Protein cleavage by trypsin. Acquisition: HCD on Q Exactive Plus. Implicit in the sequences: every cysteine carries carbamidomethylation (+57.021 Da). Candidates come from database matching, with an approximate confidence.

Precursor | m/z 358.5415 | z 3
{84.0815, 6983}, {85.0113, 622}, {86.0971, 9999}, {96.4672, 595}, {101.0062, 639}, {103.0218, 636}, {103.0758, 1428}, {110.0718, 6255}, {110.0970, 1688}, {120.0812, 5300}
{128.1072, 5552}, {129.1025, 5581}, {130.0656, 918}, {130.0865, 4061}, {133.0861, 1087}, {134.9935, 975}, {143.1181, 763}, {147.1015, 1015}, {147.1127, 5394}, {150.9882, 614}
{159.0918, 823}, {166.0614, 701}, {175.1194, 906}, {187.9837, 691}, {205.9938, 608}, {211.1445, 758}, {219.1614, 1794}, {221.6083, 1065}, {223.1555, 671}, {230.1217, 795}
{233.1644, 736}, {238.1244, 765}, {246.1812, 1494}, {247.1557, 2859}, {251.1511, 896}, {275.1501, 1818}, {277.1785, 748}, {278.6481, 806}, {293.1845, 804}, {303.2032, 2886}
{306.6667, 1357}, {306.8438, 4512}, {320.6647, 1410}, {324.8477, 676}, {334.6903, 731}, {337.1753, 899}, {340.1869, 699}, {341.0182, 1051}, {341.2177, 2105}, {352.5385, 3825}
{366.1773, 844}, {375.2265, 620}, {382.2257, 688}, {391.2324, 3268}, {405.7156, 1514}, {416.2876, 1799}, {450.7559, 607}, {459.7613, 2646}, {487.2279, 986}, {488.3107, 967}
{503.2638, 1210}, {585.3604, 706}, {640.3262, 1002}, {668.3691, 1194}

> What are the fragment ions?
* 147.1127 = y1 +K
* 246.1812 = y2 +V
* 303.2032 = y3 +G
* 416.2876 = y4 +L
* 277.1785 = y5²⁺ +H
* 668.3691 = y6 +D
* 334.6903 = y6²⁺
* 391.2324 = y7²⁺ +L
* 459.7613 = y8²⁺ +H
* 306.8438 = y8³⁺
* 129.1025 = y1-H2O
* 130.0865 = y1-NH3
* 382.2257 = y7-H2O²⁺
* 450.7559 = y8-H2O²⁺
* 275.1501 = b2-H2O
* 503.2638 = b4-H2O
* 640.3262 = b5-H2O
* 320.6647 = b5-H2O²⁺
* 405.7156 = b7-H2O²⁺
* 128.1072 = a1
* 352.5385 = precursor-H2O³⁺
* 223.1555 = HL-CO internal
* 251.1511 = HL internal
* 366.1773 = HLD internal
* 84.0815 = imm(K-NH3)
* 86.0971 = imm(L/I)
* 110.0718 = imm(H)

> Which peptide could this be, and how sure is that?
(+42.01)-LHLDHLGVK
Probability correct: 90%